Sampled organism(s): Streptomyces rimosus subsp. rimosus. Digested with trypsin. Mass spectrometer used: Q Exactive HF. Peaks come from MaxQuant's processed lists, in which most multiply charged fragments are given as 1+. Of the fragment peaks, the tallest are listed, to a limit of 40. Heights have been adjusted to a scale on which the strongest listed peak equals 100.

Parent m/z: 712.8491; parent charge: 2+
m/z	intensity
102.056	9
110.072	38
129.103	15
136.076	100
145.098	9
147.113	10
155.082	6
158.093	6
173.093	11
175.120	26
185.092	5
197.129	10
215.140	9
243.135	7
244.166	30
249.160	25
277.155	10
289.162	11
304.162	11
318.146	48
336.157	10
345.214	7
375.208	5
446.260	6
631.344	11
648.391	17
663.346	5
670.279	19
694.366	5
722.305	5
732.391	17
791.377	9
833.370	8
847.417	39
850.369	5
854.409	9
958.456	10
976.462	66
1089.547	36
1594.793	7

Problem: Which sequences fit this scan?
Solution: ATYLEDTGQTTPK
Reliability: confident, 99%

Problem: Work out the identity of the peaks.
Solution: y1 = 147.113; y2 = 244.166; y3 = 345.214; y4 = 446.260; y6 = 631.344; y7 = 732.391; y8 = 847.417; y9 = 976.462; y10 = 1089.547; b2 = 173.093; b3 = 336.157; y1-H2O = 129.103; y9-H2O = 958.456; b2-H2O = 155.082; b3-H2O = 318.146; b8-H2O = 833.370; a2 = 145.098; internal LE-CO = 215.140; internal LE = 243.135; internal YL-CO = 249.160; internal YL = 277.155; imm. E = 102.056; imm. Y = 136.076